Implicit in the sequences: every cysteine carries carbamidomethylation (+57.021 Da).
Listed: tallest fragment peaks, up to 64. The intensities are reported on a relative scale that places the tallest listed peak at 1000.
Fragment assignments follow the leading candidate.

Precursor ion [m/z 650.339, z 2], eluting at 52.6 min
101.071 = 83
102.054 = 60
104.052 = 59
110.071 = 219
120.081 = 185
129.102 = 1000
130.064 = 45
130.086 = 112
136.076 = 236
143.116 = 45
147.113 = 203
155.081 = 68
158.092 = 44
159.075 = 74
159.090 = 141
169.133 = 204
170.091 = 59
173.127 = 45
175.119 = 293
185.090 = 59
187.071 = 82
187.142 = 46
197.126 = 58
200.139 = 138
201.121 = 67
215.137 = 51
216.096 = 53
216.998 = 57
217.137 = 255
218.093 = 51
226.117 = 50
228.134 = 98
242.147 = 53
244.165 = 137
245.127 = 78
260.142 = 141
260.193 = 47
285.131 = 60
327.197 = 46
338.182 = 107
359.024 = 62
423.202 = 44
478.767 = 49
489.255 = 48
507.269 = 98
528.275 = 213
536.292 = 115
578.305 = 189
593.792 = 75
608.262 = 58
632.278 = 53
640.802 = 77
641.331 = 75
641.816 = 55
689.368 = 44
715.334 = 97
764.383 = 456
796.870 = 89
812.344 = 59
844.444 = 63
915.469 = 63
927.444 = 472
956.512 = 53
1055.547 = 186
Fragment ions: 927.444 y7, 764.383 y6, 175.119 y1, 217.137 a2, 136.076 imm Y, 528.275 y8²⁺, 578.305 y5, 1055.547 y8, 120.081 imm F, 260.142 int. MK, 159.090 imm W, 536.292 b4, 507.269 y4, 593.792 y9²⁺, 641.331 precursor-H2O²⁺, 104.052 imm M, 641.816 precursor-NH3²⁺, 489.255 y4-H2O, 158.092 y1-NH3
Leading candidate: IMKYWANFAR (confidence 0.99)
Formula: C62H90N16O13S; Theoretical neutral mass: 1298.6594 Da; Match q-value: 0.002; Taxon: Mus musculus; Measured neutral mass: 1298.663 Da

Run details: Species: Mus musculus. Sample conditions: strain: C57BL/6; material: jejunum enterocytes. The sample was digested using trypsin. Fragmentation type: HCD.